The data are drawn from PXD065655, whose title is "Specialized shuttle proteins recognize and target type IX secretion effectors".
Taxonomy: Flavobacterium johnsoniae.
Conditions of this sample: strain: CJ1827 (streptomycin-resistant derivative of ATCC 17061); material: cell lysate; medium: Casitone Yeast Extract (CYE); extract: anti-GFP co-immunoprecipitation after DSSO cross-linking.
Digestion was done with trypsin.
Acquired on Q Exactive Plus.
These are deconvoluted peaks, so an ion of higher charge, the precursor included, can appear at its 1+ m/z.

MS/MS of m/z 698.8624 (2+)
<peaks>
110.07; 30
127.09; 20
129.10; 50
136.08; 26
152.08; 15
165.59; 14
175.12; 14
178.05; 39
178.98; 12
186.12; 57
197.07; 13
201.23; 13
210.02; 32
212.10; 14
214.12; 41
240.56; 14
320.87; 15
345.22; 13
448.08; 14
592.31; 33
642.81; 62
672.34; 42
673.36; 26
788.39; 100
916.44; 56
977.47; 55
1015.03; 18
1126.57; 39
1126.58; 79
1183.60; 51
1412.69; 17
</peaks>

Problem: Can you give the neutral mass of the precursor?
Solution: Evaluating 2 × (m/z − 1.00728) gives 1395.710 Da.

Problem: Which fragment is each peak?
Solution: y1 at 175.12, y3 at 345.22, y6 at 673.36, y7 at 788.39, y8 at 916.44, y10 at 1126.58, y11 at 1183.60, y11(2+) at 592.31, b2 at 214.12, a2 at 186.12

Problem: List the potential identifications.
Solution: NVGPLQDAQEAVR, 99%

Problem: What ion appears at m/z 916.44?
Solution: Assignment for m/z 916.44: y8, i.e. the last 8 residues (QDAQEAVR), charge 1+.